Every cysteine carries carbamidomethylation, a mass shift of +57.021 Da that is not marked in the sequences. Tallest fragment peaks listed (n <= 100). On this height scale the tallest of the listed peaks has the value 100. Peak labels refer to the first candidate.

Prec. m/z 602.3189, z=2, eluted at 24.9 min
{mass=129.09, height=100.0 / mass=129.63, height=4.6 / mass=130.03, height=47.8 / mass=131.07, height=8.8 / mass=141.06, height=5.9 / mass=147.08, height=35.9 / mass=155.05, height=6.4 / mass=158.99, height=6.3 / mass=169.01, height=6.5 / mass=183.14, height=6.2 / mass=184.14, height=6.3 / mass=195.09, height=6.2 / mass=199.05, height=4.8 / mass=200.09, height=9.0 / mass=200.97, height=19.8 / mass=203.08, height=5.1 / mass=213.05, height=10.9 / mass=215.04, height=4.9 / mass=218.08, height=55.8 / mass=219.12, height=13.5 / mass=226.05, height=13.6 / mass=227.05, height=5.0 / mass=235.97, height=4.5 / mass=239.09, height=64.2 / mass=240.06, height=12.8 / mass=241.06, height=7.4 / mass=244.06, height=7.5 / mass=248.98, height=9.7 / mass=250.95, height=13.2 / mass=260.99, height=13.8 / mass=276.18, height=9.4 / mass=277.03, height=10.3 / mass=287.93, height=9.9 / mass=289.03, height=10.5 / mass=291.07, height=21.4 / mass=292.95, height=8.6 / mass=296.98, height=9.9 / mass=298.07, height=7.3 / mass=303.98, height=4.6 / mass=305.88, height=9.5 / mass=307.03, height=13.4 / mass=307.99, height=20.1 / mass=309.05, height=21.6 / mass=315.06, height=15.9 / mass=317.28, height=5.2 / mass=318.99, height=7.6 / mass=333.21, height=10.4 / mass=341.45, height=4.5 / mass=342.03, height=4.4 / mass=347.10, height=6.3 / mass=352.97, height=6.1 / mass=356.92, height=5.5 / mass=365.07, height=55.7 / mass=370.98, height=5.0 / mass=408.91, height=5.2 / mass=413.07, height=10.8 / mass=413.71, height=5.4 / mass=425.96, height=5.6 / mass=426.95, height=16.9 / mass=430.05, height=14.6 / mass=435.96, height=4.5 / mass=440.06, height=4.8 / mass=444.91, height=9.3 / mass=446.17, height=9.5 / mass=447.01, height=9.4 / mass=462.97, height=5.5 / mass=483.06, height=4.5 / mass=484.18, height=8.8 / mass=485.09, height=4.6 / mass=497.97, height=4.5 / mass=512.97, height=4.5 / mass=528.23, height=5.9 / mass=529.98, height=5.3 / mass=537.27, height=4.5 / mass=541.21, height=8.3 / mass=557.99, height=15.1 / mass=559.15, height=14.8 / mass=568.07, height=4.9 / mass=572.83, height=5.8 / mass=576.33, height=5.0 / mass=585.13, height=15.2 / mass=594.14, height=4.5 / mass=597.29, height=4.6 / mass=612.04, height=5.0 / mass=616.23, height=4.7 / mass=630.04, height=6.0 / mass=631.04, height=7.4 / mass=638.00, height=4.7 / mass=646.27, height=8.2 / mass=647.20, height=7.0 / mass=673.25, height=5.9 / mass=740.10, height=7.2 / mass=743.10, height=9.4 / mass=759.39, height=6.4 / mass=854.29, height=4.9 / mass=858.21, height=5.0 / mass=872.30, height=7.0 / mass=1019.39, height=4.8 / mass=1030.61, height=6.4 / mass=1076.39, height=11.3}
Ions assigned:
147.08 y1
218.08 y2
333.21 y3
446.17 y4
646.27 y6
315.06 b3
430.05 b4
129.09 y1-H2O
200.09 y2-H2O
200.97 y2-NH3
169.01 b2-NH3
296.98 b3-H2O
413.07 b4-NH3
541.21 b5-NH3
854.29 b8-NH3
Proposed peptide: KGEDKAEIDAK (prob. 0.99)
Calculated mass: 1202.6143 Da
Mass error: +7.4 ppm
Backbone bonds with an ion: 7 of 10
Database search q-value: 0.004
Observed mass: 1202.623 Da

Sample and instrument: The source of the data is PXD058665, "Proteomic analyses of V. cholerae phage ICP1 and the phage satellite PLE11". Species listed for the study: Vibrio cholerae O1 biovar El Tor str. N16961 and Vibrio phage ICP1_2006_E. Recorded for this sample: strain: ICP1_2006_Dha_E deltaCRISPR deltacas2-3; material: purified ICP1 virions; genotype: PLE-negative host; treatment: infection with ICP1_2006_Dha_E deltaCRISPR deltacas2-3 at MOI 2.5. Protease used: trypsin. The spectra come from Orbitrap Fusion Lumos, and fragmentation was by HCD. The fragment scans are low resolution (about ±0.5 m/z).